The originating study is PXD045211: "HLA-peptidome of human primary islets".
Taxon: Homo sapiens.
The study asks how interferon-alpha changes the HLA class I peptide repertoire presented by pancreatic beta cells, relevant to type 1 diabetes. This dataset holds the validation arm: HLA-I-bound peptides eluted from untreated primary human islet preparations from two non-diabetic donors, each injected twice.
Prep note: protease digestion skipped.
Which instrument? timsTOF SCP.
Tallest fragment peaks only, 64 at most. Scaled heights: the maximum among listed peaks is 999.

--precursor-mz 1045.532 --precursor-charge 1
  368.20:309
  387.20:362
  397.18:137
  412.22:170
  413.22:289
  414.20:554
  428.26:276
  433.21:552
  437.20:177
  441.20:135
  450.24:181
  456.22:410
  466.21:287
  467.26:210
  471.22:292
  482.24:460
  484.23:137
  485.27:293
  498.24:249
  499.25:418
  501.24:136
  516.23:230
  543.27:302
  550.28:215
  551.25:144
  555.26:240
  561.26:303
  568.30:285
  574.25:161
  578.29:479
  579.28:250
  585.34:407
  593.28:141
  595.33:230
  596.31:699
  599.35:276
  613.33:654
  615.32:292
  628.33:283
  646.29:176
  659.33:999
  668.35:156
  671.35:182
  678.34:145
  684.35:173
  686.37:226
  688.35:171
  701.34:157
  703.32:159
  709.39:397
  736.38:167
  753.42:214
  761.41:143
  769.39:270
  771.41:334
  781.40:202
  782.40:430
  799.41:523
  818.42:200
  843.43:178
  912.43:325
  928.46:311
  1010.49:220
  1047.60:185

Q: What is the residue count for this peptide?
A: Residue count: 9.

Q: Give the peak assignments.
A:
433.21,y3+
413.22,b4+
613.33,b6+
799.41,b7+
928.46,b8+
615.32,y5-H2O+
482.24,b5-H2O+
595.33,b6-H2O+
596.31,b6-NH3+
781.40,b7-H2O+
782.40,b7-NH3+
585.34,a6+
771.41,a7+

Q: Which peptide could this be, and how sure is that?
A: NLGQSLWEV (very strong, 99%)

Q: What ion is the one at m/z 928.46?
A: m/z 928.46 is b8+: the first 8 residues (NLGQSLWE), charge 1+.

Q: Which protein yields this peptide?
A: Pannexin-1 (PANX1, Q96RD7), residues 178 to 186.

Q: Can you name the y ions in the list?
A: y3.